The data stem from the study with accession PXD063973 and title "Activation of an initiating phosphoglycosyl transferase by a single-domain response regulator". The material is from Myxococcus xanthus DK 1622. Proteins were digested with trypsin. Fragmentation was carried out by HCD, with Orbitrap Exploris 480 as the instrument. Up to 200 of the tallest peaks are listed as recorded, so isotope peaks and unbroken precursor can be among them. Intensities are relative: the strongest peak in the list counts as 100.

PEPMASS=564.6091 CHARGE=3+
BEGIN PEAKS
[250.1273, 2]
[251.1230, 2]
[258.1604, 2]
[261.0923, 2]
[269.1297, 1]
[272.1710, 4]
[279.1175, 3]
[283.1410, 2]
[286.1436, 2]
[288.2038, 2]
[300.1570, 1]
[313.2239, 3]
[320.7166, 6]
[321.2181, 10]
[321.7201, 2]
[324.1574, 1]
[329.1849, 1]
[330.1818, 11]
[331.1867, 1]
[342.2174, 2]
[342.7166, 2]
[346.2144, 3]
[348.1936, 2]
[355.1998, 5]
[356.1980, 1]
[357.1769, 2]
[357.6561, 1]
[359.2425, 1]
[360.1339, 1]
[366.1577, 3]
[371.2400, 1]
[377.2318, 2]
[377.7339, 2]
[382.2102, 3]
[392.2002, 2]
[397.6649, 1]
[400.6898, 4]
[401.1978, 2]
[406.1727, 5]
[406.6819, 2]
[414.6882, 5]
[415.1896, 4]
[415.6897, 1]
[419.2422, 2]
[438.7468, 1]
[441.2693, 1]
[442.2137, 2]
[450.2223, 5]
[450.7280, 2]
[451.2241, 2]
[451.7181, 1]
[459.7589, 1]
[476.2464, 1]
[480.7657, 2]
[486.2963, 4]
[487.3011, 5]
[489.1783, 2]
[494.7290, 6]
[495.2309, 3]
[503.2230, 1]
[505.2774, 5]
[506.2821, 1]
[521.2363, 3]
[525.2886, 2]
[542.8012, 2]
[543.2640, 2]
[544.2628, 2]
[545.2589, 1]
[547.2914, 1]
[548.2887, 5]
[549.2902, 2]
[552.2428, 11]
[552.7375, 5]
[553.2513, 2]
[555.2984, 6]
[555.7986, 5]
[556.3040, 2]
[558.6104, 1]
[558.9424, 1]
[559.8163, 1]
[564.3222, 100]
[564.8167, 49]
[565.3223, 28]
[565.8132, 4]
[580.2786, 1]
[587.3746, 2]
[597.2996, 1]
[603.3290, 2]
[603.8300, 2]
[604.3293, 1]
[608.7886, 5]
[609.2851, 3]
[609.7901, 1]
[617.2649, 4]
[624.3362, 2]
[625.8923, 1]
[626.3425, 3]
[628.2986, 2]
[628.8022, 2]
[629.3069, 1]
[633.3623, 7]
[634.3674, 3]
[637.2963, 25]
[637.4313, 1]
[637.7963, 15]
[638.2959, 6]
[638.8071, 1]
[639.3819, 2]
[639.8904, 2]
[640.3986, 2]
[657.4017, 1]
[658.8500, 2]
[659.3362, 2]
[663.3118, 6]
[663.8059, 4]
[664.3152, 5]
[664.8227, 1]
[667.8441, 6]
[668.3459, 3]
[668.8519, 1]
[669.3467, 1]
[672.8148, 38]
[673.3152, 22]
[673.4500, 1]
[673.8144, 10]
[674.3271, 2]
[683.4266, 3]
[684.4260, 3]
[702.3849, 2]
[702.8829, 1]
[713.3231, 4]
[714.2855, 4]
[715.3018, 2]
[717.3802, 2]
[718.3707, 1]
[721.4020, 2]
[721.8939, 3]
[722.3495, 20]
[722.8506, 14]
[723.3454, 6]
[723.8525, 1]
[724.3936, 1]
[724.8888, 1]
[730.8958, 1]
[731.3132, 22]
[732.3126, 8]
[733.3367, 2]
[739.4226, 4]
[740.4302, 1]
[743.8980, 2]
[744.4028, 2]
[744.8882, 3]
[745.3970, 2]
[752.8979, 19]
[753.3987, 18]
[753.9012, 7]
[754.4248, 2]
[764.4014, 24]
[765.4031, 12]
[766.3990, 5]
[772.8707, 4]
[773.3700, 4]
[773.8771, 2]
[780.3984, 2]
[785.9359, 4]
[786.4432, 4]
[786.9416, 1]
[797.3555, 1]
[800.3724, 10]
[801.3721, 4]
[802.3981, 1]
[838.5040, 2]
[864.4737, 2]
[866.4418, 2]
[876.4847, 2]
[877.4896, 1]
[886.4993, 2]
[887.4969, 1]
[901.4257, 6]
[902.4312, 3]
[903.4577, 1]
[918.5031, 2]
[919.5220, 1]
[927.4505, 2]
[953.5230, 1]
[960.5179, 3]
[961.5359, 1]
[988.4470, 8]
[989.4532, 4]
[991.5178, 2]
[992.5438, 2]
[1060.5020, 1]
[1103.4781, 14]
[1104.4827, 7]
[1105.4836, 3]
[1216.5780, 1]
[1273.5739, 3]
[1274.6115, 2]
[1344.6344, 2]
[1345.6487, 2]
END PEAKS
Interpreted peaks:
  288.20 y2
  329.18 int TVAG
  330.18 b3-H2O
  331.19 b3-H2O isotope
  348.19 b3
  357.18 int AGID
  400.69 y6++
  419.24 y3
  442.21 y7-H2O++
  476.25 b5
  494.73 y8++
  495.23 y8++ isotope
  548.29 y4
  549.29 y4 isotope
  552.24 y9++
  558.61 precursor-H2O+++
  558.94 precursor-H2O+++ isotope
  608.79 y10++
  609.29 y10++ isotope
  609.79 y10++ 2nd isotope
  628.30 y11-H2O++
  628.80 y11-H2O++ isotope
  629.31 y11-H2O++ 2nd isotope
  637.30 b12++
  637.80 b12++ isotope
  638.30 b12++ 2nd isotope
  663.31 y5
  664.32 y5 isotope
  672.81 y12++
  673.32 y12++ isotope
  673.81 y12++ 2nd isotope
  722.35 y13++
  722.85 y13++ isotope
  772.87 y14++
  773.37 y14++ isotope
  773.88 y14++ 2nd isotope
  800.37 y6
  801.37 y6 isotope
  901.43 y7
  902.43 y7 isotope
  988.45 y8
  989.45 y8 isotope
  1103.48 y9
  1104.48 y9 isotope
  1105.48 y9 2nd isotope
  1216.58 y10
  1273.57 b12
  1344.63 y12
  1345.65 y12 isotope
First choice: FTVAGIDSTHDEMLR (prob. 99%)
Chemical formula: C72H114N20O25S
Calculated monoisotopic mass: 1690.7985 Da
Precursor error: +4.1 ppm
Intensity explained: 33%
Backbone bonds with an ion: 12 of 14
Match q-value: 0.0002
Neutral mass: 1690.805 Da
Cleavage: one end was not made by the enzyme